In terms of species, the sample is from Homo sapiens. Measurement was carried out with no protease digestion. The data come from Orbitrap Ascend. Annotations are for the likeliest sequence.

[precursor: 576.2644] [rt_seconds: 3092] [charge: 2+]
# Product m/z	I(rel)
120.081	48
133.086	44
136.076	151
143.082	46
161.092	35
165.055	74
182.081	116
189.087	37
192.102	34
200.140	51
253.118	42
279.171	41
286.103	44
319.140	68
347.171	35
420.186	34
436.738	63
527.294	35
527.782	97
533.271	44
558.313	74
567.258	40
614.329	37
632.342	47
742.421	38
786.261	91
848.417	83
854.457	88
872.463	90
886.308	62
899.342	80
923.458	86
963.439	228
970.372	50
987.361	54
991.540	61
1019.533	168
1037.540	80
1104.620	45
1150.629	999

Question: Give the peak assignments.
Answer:
182.081 y1
319.140 y2
420.186 y3
533.271 y4
632.342 y5
848.417 y7
963.439 y8
189.087 b2
614.329 y5-H2O
286.103 b3-H2O
161.092 a2
567.258 p-H2O^2
136.076 Y immonium

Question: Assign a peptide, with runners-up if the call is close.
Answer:
1) STDSEVLTHY (prob. 99%)

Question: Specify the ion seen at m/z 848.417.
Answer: That peak, m/z 848.417, is y7: the last 7 residues (SEVLTHY), charge 1+.

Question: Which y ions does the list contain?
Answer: y1, y2, y3, y4, y5, y7 and y8.

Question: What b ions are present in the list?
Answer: b2.